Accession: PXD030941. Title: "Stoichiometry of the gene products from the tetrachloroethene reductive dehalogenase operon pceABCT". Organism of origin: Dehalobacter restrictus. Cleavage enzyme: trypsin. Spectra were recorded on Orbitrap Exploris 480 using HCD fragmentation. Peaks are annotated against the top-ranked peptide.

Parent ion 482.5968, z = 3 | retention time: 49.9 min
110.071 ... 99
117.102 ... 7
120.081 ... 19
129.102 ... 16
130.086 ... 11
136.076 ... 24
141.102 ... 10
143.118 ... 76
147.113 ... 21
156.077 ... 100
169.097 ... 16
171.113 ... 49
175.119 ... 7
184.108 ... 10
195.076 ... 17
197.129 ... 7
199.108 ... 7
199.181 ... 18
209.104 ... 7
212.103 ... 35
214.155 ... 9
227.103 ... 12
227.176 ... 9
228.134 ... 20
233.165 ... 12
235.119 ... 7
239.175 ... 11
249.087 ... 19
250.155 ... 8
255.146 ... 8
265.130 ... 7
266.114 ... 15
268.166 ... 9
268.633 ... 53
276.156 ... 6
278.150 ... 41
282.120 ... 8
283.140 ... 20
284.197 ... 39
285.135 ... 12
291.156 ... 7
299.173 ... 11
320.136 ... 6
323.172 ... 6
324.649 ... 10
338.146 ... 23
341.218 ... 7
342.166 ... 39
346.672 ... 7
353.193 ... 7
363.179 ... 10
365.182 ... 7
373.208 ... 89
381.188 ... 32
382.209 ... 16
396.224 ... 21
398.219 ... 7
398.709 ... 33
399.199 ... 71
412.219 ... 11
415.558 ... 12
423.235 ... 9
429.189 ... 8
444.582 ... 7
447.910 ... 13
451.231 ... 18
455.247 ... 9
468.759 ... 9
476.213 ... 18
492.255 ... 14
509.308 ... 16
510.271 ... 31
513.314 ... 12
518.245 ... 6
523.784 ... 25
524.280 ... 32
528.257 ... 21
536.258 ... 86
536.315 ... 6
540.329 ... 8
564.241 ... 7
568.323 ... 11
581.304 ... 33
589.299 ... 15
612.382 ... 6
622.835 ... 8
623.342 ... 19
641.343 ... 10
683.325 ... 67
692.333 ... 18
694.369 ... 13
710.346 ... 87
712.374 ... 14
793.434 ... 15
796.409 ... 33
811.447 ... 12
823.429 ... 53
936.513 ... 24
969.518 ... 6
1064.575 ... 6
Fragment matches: 110.071 imm H, 129.102 y1-H2O, 130.086 y1-NH3, 147.113 y1, 184.108 a2, 195.076 b2-NH3, 212.103 b2, 255.146 a3, 265.130 b3-H2O, 266.114 b3-NH3, 268.166 int(PAV), 276.156 y2, 283.140 b3, 291.156 y5++, 299.173 int(AVQ), 320.136 int(EAH-H2O), 338.146 int(EAH), 341.218 int(VQI), 346.672 y6-H2O++, 365.182 b4-NH3, 373.208 y3, 382.209 b4, 396.224 int(PAVQ), 412.219 y7++, 444.582 y12+++, 451.231 int(IEAH), 468.759 y8++, 492.255 b5-H2O, 509.308 int(PAVQI), 510.271 b5, 523.784 y9-H2O++, 524.280 y9-NH3++, 581.304 y5, 692.333 y6-H2O, 710.346 y6, 823.429 y7, 936.513 b9, 1064.575 y9
Likeliest peptide: NPAVQIIEAHPEK - 99%
Molecular formula: C64H104N18O20; Mass error: +0.8 ppm; Intensity explained: 40%; Bonds covered: 12 of 12; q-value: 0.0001; Source protein: O-acetylserine (thiol)-lyase (GQ588_07965, A0A857DJC8)